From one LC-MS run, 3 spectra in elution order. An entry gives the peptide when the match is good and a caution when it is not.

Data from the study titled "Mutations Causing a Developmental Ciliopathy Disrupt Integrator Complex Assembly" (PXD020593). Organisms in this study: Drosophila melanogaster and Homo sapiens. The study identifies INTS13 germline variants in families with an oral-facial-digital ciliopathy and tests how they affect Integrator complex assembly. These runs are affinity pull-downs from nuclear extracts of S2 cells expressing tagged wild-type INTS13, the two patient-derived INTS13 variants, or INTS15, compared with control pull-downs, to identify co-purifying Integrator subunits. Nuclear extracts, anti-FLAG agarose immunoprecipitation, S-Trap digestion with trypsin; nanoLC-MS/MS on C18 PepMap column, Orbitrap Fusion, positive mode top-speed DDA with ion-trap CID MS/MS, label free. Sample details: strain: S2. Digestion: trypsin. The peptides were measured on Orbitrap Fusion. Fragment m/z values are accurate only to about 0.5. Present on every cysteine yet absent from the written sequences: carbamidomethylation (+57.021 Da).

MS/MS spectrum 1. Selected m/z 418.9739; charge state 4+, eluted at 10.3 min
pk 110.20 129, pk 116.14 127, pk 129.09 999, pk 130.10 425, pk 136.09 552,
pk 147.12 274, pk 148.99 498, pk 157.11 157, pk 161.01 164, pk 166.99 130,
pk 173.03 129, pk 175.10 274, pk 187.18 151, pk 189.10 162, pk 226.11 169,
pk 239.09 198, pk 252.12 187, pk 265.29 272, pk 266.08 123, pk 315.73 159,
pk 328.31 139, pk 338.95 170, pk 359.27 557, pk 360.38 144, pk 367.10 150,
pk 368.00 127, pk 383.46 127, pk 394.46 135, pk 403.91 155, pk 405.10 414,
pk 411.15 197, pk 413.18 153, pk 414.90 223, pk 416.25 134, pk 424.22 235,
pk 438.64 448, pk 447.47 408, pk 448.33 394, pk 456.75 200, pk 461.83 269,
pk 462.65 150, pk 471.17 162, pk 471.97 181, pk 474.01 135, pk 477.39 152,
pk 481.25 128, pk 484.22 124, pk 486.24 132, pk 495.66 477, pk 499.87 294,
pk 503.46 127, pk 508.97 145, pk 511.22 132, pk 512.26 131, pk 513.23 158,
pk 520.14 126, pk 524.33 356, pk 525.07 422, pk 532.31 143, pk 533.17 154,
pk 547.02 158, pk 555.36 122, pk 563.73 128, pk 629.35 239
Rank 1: unidentified

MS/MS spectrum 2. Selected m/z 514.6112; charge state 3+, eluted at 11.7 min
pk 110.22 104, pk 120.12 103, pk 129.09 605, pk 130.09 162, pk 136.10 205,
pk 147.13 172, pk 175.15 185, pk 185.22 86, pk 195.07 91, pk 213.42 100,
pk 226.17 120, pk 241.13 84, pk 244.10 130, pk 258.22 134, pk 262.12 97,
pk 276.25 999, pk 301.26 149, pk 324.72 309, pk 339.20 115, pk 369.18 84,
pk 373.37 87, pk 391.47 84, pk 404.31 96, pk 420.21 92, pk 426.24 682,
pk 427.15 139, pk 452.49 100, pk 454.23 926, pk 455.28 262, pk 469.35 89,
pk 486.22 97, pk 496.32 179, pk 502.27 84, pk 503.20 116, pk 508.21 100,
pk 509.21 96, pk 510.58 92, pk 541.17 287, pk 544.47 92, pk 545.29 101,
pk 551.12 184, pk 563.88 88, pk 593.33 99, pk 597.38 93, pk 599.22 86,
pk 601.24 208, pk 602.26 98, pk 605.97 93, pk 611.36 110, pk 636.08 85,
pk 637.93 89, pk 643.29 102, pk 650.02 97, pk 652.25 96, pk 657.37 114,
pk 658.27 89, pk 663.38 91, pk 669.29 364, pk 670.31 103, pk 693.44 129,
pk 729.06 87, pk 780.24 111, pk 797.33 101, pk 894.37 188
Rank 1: no peptide assigned

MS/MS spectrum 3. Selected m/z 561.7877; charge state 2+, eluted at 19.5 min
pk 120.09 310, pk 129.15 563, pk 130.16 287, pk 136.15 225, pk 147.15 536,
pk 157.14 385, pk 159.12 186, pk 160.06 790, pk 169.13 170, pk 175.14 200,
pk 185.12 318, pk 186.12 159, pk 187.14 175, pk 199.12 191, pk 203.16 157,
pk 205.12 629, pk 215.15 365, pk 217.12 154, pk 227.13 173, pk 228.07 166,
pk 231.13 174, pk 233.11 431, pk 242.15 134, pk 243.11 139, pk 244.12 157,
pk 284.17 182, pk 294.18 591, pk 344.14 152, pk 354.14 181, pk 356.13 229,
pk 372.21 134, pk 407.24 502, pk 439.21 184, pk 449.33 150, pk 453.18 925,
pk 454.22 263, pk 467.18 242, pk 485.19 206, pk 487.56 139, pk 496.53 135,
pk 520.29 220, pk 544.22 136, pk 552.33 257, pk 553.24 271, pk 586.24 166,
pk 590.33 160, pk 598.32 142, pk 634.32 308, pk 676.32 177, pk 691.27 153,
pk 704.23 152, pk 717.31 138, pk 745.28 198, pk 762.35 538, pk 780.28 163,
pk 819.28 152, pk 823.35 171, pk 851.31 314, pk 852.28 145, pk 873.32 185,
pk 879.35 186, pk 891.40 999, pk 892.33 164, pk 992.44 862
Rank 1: unidentified